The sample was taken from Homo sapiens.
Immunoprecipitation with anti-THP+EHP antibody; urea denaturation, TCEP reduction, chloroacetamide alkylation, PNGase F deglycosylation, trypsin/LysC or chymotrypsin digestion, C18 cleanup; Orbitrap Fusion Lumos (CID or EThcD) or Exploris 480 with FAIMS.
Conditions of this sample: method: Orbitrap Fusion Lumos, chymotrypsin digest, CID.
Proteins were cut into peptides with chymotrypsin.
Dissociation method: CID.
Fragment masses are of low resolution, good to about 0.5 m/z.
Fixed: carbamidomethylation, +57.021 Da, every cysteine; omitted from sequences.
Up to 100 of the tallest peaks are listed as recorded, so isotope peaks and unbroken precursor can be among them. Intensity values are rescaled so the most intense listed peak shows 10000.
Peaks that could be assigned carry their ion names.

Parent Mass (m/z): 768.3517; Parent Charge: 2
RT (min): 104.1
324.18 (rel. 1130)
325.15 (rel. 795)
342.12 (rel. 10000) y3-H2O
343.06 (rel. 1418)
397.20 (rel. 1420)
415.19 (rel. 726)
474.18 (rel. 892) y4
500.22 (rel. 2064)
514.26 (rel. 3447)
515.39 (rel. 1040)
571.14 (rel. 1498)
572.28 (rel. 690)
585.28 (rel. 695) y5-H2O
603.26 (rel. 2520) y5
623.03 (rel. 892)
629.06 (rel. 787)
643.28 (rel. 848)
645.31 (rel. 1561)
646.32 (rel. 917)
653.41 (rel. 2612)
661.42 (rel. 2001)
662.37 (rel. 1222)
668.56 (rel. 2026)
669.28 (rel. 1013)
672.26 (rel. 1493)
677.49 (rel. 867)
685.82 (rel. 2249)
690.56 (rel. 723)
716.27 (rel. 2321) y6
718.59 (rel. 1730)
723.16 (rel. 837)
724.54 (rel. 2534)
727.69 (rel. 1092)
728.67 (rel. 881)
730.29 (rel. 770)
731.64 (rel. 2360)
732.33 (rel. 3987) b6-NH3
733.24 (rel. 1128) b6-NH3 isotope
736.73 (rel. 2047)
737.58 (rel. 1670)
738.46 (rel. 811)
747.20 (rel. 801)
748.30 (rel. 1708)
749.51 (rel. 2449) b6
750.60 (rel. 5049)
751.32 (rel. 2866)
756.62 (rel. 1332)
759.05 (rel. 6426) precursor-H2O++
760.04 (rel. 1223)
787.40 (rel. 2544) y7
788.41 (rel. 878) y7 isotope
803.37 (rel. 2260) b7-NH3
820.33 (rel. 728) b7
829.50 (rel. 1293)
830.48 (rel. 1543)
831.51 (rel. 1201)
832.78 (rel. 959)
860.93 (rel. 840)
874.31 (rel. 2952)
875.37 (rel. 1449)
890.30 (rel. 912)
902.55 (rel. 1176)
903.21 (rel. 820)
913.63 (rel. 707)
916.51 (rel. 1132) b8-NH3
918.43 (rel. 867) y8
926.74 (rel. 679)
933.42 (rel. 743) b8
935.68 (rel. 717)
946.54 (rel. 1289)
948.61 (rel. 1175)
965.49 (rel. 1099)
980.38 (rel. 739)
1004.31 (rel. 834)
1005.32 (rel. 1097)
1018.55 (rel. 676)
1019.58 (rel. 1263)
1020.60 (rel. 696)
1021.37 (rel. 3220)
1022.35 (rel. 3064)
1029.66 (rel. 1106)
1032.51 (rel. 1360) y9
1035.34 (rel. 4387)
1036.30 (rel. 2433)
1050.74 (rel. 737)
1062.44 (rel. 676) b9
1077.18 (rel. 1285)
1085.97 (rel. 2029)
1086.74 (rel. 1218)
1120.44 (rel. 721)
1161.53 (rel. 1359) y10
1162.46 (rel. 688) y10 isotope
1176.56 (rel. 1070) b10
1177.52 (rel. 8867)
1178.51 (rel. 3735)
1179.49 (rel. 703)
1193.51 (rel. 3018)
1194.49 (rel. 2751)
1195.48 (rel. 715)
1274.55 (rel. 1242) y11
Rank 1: NFLENMALENHGF, 99%
Mods: none | Formula: C68H98N18O21S | Explained intensity: 27% | Cleavages seen: 9 of 12 | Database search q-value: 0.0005 | Protein match: Inter-alpha-trypsin inhibitor heavy chain H3 (ITIH3, Q06033) | Species: Homo sapiens | Order taken from the database: N1-F2, H11-F13